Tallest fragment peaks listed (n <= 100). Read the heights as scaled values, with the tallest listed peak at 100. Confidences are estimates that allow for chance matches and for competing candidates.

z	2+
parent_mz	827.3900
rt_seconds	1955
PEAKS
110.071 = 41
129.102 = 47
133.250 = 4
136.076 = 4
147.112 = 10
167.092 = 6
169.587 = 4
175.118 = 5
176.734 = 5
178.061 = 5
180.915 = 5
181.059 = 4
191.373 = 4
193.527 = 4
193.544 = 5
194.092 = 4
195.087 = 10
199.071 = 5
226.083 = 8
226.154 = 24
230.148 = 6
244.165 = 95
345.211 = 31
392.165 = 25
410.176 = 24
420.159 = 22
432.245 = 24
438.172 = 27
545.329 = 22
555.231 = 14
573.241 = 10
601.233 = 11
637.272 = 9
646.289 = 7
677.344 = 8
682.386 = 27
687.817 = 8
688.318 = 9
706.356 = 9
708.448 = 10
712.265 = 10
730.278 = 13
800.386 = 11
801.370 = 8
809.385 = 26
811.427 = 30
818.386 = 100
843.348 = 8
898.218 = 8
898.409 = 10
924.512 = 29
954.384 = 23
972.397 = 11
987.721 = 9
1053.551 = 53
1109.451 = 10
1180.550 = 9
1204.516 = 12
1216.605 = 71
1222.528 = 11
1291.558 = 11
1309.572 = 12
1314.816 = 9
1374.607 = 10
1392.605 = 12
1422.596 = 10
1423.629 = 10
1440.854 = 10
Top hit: ENGHYELEHLSTPK (90%)
Mods: none; Formula: C72H108N20O25; Precursor mass error: -8.5 ppm; Bonds covered: 11 of 13; Source protein: Snurportin-1 (SNUPN, O95149); Neutral mass: 1652.765 Da; Residues the ladder does not order: E1-G3
Peak identities: 110.071 (Imm-H); 129.102 (y1-H2O); 136.076 (Imm-Y); 147.112 (y1); 167.092 (internal-GH-CO); 195.087 (internal-GH); 226.083 (b2-H2O); 226.154 (y2-H2O); 244.165 (y2); 345.211 (y3); 410.176 (a4); 420.159 (b4-H2O); 432.245 (y4); 438.172 (b4); 545.329 (y5); 555.231 (b9++); 573.241 (a5); 601.233 (b5); 646.289 (b11-H2O++); 677.344 (y11++); 682.386 (y6); 712.265 (b6-H2O); 730.278 (b6); 811.427 (y7); 818.386 (prec-H2O++); 843.348 (b7); 924.512 (y8); 954.384 (b8-H2O); 972.397 (b8); 1053.551 (y9); 1109.451 (b9); 1204.516 (b10-H2O); 1216.605 (y10); 1222.528 (b10); 1291.558 (b11-H2O); 1309.572 (b11); 1392.605 (b12-H2O)

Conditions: Taxon: Homo sapiens. The spectra were recorded with HCD fragmentation.